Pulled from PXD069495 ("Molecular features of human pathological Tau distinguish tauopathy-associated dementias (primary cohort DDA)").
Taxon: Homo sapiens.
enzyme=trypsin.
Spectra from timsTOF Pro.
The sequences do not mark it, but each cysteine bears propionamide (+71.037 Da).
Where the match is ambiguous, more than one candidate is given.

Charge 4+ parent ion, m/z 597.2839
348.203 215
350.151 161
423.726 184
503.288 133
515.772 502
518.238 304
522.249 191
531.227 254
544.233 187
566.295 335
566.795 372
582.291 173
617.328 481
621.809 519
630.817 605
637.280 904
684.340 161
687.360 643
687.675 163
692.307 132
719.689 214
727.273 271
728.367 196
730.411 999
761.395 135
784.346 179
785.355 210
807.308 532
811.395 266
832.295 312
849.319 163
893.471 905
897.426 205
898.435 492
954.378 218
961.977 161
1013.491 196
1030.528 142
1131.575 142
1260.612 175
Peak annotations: {"730.411": "y6+", "893.471": "y7+", "637.280": "internal PHLCD", "687.360": "y11++", "630.817": "y10++", "621.809": "y10-H2O++", "515.772": "y8++", "617.328": "y5+", "566.795": "y9++ M+1", "566.295": "y9++", "348.203": "internal PHL", "719.689": "y17+++", "522.249": "internal PHLC", "784.346": "internal PHLCDF", "1260.612": "y10+", "849.319": "b7-NH3+", "961.977": "y15++", "1030.528": "y8+", "1131.575": "y9+", "503.288": "y4+"}
Match: NDPHLCDFIETHYLNEQVK, 99%
From protein: Ferritin heavy chain (FTH1, P02794); Neutral mass: 2385.106 Da